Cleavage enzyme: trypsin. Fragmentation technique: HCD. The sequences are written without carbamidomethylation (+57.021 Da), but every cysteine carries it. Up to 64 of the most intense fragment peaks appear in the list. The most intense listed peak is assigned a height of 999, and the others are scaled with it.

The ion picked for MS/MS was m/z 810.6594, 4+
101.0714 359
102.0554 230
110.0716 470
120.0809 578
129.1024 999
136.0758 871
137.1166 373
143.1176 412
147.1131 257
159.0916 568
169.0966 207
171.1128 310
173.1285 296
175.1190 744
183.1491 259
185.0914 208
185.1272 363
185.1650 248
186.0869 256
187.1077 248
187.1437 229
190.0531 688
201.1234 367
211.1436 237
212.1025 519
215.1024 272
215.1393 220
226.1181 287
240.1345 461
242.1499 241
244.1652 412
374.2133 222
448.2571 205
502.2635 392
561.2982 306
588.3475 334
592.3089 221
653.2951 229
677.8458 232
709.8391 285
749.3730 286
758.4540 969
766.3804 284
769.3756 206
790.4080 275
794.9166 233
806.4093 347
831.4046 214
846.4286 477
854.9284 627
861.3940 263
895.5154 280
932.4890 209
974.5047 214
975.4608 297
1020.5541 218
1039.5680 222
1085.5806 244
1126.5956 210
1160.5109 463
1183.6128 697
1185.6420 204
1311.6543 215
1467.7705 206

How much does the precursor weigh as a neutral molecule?
That works out to 3238.608 Da: (m/z − 1.00728) × 4.

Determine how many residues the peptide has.
Residue count: 28.

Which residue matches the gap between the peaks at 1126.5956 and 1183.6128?
Observed 57.0172, residue mass 57.0215, matched to glycine (G).

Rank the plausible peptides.
(ac)-M(ox)EKEETTRELLLPNWQGSGSHGLTIAQR (0.99)

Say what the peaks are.
101.0714,imm(Q)
102.0554,imm(E)
110.0716,imm(H)
159.0916,imm(W)
175.1190,y(1)
190.0531,b(1)
374.2133,y(3)
448.2571,y(8)^2
588.3475,y(5)
592.3089,y(12)^2
653.2951,b(10)^2
709.8391,b(11)^2
749.3730,y(14)^2
758.4540,y(7)
766.3804,b(12)^2
806.4093,y(15)^2
846.4286,y(16)-17^2
854.9284,y(16)^2
895.5154,y(8)
974.5047,y(26)^3
1039.5680,y(10)
1126.5956,y(11)
1183.6128,y(12)
1311.6543,y(13)
1467.7705,b(12)-64

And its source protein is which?
Neuroblast differentiation-associated protein AHNAK (AHNAK, Q09666), residues 1 to 28.